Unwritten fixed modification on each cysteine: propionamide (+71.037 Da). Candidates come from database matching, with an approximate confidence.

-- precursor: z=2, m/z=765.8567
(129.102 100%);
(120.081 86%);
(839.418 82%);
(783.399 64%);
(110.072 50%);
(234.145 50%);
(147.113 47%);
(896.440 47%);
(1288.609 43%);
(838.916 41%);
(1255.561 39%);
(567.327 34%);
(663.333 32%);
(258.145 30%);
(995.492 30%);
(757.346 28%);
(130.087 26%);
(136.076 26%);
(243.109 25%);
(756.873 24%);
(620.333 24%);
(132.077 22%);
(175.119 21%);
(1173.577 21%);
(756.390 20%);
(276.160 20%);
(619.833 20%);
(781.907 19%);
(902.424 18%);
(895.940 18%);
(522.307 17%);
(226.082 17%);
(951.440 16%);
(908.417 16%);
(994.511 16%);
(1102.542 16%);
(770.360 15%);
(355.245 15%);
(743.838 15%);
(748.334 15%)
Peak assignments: 147.113: y1 +K, 276.160: y2 +E, 902.424: y8, 1102.542: y10 +TV, 1173.577: y11 +A, 1288.609: y12 +D, 243.109: b2 +NQ, 1255.561: b12, 129.102: y1-H2O, 130.087: y1-NH3, 258.145: y2-H2O, 226.082: b2-NH3, 757.346: precursor-NH3++, 136.076: imm. Y
ID: NQDATVYVGGLDEK and a sodium ion in place of a proton (+21.982 Da), position not fixed by the fragments (0.40)
Observed mass: 1529.699 Da

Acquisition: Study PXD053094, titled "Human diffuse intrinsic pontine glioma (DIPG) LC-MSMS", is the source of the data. The biological source of the sample is Homo sapiens. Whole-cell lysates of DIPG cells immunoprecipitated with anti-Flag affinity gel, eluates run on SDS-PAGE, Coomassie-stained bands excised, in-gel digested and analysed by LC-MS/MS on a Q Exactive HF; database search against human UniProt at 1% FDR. Experimental condition: material: anti-Flag immunoprecipitate from whole-cell lysate; extract: Flag affinity pull-down, SDS-PAGE gel bands. The protease used was trypsin. Spectra were recorded on Q Exactive HF using HCD fragmentation.